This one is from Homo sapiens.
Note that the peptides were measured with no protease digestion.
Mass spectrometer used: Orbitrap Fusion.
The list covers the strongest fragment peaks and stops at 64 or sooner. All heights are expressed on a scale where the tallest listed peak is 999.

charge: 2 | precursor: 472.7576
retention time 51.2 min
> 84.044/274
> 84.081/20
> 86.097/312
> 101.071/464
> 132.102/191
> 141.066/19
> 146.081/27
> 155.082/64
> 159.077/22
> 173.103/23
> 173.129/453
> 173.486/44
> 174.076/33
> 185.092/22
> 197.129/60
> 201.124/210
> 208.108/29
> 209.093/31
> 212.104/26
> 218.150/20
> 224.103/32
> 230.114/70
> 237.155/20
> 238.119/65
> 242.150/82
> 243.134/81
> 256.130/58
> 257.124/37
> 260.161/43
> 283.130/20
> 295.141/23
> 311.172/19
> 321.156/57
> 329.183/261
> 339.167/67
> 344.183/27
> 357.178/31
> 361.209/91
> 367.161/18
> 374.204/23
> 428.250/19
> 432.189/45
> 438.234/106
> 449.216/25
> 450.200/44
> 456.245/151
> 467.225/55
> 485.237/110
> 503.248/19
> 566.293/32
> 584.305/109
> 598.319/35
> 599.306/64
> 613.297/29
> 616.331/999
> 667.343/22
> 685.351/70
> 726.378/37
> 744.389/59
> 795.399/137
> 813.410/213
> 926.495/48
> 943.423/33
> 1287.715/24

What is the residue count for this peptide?
Peptide length = 9 residues.

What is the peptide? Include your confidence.
1) SLQPGTTQI, 0.99

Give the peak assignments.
{"132.102": "y1+ +I", "260.161": "y2+ +Q", "361.209": "y3+ +T", "616.331": "y6+ +PGT", "744.389": "y7+ +Q", "201.124": "b2+ +SL", "329.183": "b3+ +Q", "584.305": "b6+ +PGT", "685.351": "b7+ +T", "813.410": "b8+ +Q", "242.150": "y2-H2O+", "243.134": "y2-NH3+", "344.183": "y3-NH3+", "598.319": "y6-H2O+", "599.306": "y6-NH3+", "726.378": "y7-H2O+", "311.172": "b3-H2O+", "566.293": "b6-H2O+", "667.343": "b7-H2O+", "795.399": "b8-H2O+", "173.129": "a2+", "141.066": "internal-GT-H2O", "155.082": "internal-PG", "159.077": "internal-GT", "212.104": "internal-TQ-H2O", "230.114": "internal-TQ", "238.119": "internal-PGT-H2O", "256.130": "internal-PGT", "357.178": "internal-PGTT", "485.237": "internal-PGTTQ", "84.044": "Imm-Q-NH3", "86.097": "Imm-L/I", "101.071": "Imm-Q"}